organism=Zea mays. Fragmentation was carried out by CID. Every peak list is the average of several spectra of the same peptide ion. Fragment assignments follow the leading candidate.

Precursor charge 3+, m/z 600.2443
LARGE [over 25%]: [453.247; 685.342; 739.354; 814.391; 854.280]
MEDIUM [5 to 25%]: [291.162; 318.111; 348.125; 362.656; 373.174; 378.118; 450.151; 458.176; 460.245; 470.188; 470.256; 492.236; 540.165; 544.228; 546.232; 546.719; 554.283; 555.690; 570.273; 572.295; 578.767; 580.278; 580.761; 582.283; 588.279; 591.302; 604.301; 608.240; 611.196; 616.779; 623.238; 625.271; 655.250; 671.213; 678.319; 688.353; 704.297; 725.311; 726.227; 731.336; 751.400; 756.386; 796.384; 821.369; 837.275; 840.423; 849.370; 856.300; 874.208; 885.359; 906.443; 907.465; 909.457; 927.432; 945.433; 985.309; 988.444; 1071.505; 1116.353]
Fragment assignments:
  291.162 y3
  588.279 y6
  685.342 y7
  814.391 y8
  945.433 y9
  611.196 b6
  726.227 b7
  854.280 b9
  985.309 b10
  570.273 y6-H2O
  796.384 y8-H2O
  927.432 y9-H2O
  318.111 internal GME
Top hit: HGDADDDAGMEPEPAGSK 90%
Modified residues: none
Elemental formula: C71H107N21O32S
Cleavages seen: 7 of 17
Residues the ladder does not order: H1-D6, A8-G9, E13-A15, G16-K18